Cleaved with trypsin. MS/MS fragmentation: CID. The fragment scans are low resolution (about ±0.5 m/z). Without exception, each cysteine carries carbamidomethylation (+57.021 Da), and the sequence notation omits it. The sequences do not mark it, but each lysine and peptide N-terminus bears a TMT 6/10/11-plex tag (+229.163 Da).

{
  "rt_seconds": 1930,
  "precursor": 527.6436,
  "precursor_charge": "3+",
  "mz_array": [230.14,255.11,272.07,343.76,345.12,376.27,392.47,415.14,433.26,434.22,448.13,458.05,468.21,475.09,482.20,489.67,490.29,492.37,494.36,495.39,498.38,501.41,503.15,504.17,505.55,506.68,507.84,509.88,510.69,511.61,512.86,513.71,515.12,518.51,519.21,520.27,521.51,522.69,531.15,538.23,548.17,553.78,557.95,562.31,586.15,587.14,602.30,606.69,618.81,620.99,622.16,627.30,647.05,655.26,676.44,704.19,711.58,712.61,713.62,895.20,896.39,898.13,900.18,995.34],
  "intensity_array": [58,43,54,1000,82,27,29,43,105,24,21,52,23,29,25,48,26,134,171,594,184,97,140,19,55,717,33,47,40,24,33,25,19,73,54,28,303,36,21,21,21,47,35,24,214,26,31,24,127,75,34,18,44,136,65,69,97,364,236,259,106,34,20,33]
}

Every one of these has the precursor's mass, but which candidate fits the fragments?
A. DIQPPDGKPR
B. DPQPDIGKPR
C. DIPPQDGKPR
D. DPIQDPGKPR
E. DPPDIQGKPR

Candidate A, DIQPPDGKPR.

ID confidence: 99%
Explained peaks:
- 272.07: y2
- 343.76: y4 2+
- 345.12: b1
- 448.13: b6 2+
- 458.05: b2
- 498.38: y7 2+
- 521.51: prec-H2O 3+
- 562.31: y8 2+
- 586.15: b3
- 587.14: b3 13C
- 618.81: y9 2+
- 655.26: b8 2+ or a4
- 895.20: b6
- 896.39: b6 13C
- 995.34: y7